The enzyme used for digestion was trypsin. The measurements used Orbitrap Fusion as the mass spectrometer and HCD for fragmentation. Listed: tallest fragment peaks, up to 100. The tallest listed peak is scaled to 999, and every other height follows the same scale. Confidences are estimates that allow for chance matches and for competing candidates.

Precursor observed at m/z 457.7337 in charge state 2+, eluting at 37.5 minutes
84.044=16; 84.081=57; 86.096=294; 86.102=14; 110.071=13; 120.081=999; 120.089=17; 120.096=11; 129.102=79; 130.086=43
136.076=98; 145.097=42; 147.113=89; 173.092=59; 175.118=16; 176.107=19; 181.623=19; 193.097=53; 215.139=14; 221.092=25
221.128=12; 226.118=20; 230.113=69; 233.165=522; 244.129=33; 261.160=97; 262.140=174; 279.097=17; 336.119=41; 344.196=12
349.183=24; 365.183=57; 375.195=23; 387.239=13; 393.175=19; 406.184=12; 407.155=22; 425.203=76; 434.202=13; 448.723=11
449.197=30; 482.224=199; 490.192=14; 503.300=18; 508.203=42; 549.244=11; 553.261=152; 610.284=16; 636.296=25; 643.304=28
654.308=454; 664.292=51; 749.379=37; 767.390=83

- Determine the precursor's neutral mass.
  Taking the proton mass 1.00728 off the m/z and then multiplying by 2 gives 913.453 Da.

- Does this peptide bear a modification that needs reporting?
  Negative.

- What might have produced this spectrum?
  - FLTAGYDK (prob. 0.99)

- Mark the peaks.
  84.081 imm K-NH3
86.096 imm L/I
120.081 imm F
129.102 y1-H2O
130.086 y1-NH3
136.076 imm Y
145.097 internal-TA-CO
147.113 y1
173.092 internal-TA
193.097 internal-GY-CO
215.139 internal-LT
221.092 internal-GY
230.113 internal-TAG
233.165 a2
244.129 y2-H2O
261.160 b2
262.140 y2
279.097 internal-YD
336.119 internal-GYD
344.196 b3-H2O
375.195 y7-H2O++
393.175 internal-TAGY
407.155 internal-AGYD
425.203 y3
482.224 y4
553.261 y5
636.296 y6-H2O
654.308 y6
749.379 y7-H2O
767.390 y7

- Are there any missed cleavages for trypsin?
  The peptide contains none.

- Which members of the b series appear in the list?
  b2.

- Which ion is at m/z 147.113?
  m/z 147.113, ion y1, the last residue (K), charge 1+.

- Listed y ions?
  y1, y2, y3, y4, y5, y6 and y7.